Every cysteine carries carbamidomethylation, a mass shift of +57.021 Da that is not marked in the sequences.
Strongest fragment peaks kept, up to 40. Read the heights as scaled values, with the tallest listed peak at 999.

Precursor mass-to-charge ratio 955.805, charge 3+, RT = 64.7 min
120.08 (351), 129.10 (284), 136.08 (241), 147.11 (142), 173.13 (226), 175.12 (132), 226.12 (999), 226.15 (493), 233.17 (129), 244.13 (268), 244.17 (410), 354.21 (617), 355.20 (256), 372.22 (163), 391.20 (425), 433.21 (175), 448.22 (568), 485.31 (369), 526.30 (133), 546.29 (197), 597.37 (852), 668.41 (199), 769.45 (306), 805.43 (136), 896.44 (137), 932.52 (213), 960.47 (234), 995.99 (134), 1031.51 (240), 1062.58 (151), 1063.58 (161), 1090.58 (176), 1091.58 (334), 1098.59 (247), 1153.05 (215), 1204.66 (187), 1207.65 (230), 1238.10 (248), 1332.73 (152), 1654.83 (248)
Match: [Carbamyl]-SLFGLDQAAAGHGNEFFQYTAPKQPK
Assignment confidence: 0.99
Theoretical neutral mass: 2864.3882 Da; Matched intensity: 76%; Cleavages seen: 17 of 25; Protein: FK506-binding protein 15 (FKBP15, Q5T1M5); Residues: 23-48; Residues whose order the peaks leave open: S1-L2, D6-Q7, A10-G11, G13-F16, F17-Q18, P22-K23
Assigned peaks: y1 = 147.11 | y2 = 244.17 | y3 = 372.22 | y5 = 597.37 | y6 = 668.41 | y7 = 769.45 | y8 = 932.52 | y10 = 1207.65 | y14 = 1654.83 | y15 2+ = 896.44 | y17 2+ = 960.47 | y18 2+ = 995.99 | y19 2+ = 1031.51 | y21 2+ = 1153.05 | y23 2+ = 1238.10 | b2 = 244.13 | b3 = 391.20 | b4 = 448.22 | y1-H2O = 129.10 | y2-H2O = 226.15 | y3-H2O = 354.21 | y3-NH3 = 355.20 | b2-H2O = 226.12 | int FGLD = 433.21 | immonium F = 120.08 | immonium Y = 136.08

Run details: Sample: Homo sapiens. Recorded for this sample: clinical group: histologically normal; time: adult; material: natural killer cells; extract: basic reversed-phase peptide fractionation; method: basic reversed-phase fractionation, LTQ Orbitrap Elite; fraction: 27. Which fragmentation method? HCD.